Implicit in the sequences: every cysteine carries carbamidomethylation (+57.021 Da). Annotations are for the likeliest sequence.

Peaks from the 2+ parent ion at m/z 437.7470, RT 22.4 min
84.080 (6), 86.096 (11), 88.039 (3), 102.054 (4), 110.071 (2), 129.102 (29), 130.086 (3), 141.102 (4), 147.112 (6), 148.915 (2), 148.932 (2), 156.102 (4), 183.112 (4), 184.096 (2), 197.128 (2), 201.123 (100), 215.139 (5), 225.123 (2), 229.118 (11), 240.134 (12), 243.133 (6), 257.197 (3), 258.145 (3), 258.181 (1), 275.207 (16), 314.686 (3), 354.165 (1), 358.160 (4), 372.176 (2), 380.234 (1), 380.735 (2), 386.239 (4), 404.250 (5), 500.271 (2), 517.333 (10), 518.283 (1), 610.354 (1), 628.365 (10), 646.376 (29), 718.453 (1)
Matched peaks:
y1	147.112
y2	275.207
y3	404.250
y4	517.333
y5	646.376
y6(2+)	380.234
b2	229.118
b3	358.160
y1-H2O	129.102
y1-NH3	130.086
y2-H2O	257.197
y2-NH3	258.181
y3-H2O	386.239
y5-H2O	628.365
y5-H2O(2+)	314.686
a1	88.039
a2	201.123
int(IE-CO)	215.139
int(IE-H2O)	225.123
int(EK-H2O)	240.134
int(IE)	243.133
int(EK)	258.145
int(ELE-H2O)	354.165
int(ELE)	372.176
int(ELEK)	500.271
immonium K-NH3	84.080
immonium L/I	86.096
immonium E	102.054
Top hit: DIELEKK
P(correct): 0.99
Mods: none
Elemental formula: C38H67N9O14
Theoretical neutral mass: 873.4807 Da
Mass error: -1.5 ppm
Backbone bonds with an ion: 6 of 6
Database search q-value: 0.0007
Residues the ladder does not order: none

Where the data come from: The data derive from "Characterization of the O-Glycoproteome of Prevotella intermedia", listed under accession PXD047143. The sample was obtained from Prevotella intermedia ATCC 25611 = DSM 20706. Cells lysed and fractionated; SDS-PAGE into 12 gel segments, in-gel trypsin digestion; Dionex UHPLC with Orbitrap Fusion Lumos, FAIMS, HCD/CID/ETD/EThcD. Experimental condition: strain: ATCC 25611. Digestion was done with trypsin. Instrument for these spectra: Orbitrap Fusion Lumos.